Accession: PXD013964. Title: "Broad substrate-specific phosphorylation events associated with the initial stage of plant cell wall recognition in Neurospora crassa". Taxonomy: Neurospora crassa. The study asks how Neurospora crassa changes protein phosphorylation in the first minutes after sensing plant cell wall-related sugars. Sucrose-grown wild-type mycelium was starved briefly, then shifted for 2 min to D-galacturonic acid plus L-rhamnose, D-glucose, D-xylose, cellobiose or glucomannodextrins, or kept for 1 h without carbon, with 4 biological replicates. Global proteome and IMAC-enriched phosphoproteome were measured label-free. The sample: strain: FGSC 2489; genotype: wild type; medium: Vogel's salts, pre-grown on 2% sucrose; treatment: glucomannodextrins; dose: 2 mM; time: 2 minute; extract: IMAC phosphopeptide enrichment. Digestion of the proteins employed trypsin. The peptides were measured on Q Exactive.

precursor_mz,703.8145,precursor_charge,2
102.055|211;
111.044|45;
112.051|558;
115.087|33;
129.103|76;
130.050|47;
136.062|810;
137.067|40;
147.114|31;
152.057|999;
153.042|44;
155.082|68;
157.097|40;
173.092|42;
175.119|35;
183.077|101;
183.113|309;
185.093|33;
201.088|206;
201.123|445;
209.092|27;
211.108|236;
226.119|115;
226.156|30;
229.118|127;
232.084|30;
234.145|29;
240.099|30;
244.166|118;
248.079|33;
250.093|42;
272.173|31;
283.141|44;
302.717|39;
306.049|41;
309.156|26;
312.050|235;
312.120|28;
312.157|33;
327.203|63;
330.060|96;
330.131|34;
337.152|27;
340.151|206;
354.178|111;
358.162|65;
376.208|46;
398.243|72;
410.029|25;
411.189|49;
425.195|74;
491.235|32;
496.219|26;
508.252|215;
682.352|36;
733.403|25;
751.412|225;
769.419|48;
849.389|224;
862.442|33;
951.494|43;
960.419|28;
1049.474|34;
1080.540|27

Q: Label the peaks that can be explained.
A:
- y(1) +K, 147.114
- y(2) +P, 244.166
- y(4) +AT[Phospho], 496.219
- y(7) +PQQ, 849.389
- y(7) 2+, 425.195
- y(9) +AE, 1049.474
- b(2) +EV, 229.118
- b(3) +E, 358.162
- y(1)-H2O, 129.103
- y(2)-H2O, 226.156
- y(3)-H3PO4, 327.203
- y(4)-H3PO4, 398.243
- y(7)-H3PO4, 751.412
- y(7)-H3PO4 2+, 376.208
- y(8)-H2O, 960.419
- y(9)-H3PO4, 951.494
- y(10)-H3PO4, 1080.540
- b(2)-H2O, 211.108
- b(3)-H2O, 340.151
- b(4)-H2O, 411.189
- a(1), 102.055
- a(2), 201.123
- int(EAE-H2O), 312.120
- int(EAE), 330.131
- int(PQQ), 354.178

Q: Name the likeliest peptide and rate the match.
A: EVEAEPQQAT[Phospho]PK (near certain)

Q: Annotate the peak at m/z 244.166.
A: The signal at m/z 244.166 is annotated y(2): the last 2 residues (PK), charge 1+.

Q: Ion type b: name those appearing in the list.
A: b2 and b3.